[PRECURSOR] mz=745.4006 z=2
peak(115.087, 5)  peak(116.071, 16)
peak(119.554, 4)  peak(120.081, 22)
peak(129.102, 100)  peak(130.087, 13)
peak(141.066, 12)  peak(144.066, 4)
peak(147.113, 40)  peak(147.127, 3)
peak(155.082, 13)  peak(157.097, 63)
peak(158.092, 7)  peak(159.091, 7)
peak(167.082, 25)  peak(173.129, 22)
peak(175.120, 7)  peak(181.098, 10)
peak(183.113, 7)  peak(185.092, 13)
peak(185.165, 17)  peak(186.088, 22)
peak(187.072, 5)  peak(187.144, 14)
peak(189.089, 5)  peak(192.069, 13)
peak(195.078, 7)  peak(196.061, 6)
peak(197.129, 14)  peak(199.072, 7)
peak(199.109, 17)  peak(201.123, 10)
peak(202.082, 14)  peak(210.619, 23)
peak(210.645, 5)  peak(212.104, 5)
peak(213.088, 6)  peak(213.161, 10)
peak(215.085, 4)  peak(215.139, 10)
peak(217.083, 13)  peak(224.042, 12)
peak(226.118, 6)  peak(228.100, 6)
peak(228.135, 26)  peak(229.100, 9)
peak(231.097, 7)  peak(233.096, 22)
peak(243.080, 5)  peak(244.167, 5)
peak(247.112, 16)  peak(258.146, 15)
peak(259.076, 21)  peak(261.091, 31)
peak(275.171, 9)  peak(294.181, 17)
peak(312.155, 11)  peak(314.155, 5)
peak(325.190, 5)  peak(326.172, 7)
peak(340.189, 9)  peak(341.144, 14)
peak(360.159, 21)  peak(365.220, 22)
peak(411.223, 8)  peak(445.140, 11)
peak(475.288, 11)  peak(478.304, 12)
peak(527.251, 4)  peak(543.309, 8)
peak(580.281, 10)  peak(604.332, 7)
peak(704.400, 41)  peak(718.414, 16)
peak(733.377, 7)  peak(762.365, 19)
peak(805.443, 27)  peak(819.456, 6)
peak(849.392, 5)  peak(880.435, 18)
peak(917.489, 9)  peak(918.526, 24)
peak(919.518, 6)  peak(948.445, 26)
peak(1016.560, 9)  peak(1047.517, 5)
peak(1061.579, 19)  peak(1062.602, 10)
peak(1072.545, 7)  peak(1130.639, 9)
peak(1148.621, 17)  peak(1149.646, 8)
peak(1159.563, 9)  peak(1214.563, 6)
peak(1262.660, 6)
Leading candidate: GVANSE(me)LTPELAFK
Estimated confidence: 90%
Modifications: methylation on E6 | Molecular formula: C67H108N16O22 | Calculated monoisotopic mass: 1488.7824 Da | Backbone bonds with an ion: 11 of 13 | Species: Bacillus subtilis | Neutral mass: 1488.787 Da | Order taken from the database: G1-V2, P9-E10
Interpreted peaks:
mz,ion
129.102,a2
157.097,b2
704.400,y6
147.113,y1
805.443,y7
228.135,b3
918.526,y8
120.081,imm(F)
365.220,y3
1061.579,y9
294.181,y2
1148.621,y10
130.087,y1-NH3
478.304,y4
340.189,internal-PEL
411.223,internal-PELA
1262.660,y11

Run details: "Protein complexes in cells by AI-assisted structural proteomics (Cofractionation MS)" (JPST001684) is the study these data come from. The sample derives from Bacillus subtilis subsp. subtilis str. 168. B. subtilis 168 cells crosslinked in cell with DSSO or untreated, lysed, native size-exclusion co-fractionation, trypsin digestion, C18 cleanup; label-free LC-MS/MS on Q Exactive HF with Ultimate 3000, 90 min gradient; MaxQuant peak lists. The sample: strain: 168. The protease used was trypsin.